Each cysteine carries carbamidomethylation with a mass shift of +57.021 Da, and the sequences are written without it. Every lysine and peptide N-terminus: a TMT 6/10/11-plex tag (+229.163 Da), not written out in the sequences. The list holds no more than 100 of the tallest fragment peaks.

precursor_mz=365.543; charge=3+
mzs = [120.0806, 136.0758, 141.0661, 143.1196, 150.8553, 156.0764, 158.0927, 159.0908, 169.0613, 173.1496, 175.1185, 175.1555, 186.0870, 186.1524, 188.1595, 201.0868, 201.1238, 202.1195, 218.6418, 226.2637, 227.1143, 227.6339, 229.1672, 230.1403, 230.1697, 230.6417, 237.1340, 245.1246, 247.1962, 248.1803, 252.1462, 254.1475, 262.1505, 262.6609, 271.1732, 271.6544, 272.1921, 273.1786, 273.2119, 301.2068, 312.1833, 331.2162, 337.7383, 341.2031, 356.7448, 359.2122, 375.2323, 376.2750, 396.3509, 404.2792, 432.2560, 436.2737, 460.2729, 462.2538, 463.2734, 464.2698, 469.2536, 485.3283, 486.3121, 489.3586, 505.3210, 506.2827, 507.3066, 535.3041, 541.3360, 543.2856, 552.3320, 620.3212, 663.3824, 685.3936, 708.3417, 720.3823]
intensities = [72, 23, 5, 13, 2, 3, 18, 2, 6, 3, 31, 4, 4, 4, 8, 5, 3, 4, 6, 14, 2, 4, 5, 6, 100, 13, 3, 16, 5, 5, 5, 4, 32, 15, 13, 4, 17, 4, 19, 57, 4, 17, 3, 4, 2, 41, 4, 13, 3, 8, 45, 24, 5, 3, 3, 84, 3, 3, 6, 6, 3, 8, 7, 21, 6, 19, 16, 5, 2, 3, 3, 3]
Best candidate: AYAQGISR
Assignment confidence: high
Modifications: only the fixed ones; Matched intensity: 55%; Bonds covered: 7 of 7; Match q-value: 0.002; From protein: Citrate synthase, mitochondrial (CS, O75390); Position in protein: 184-191; Order not fixed by the main ion series: none
Assignments: Imm-Y = 136.08; y1-NH3 = 158.09; y1 = 175.12; internal-QG = 186.09; internal-IS = 201.12; cleaved tag = 230.17; y2-NH3 = 245.12; y2 = 262.15; y5-H2O 2+ = 271.65; a1 = 273.21; b1 = 301.21; y3 = 375.23; y4 = 432.26; a2 = 436.27; b2 = 464.27; a3 = 507.31; b3 = 535.30; y5-NH3 = 543.29; b5 = 720.38

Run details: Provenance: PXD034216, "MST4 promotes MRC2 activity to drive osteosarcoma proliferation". The sample material stems from Homo sapiens. Sample details: strain: SaOS-2; material: osteosarcoma cells; tmt mix: MST4 overexpression and empty vector control, three replicates each. Protease used: trypsin. The measurements used Orbitrap Fusion as the mass spectrometer and HCD for fragmentation.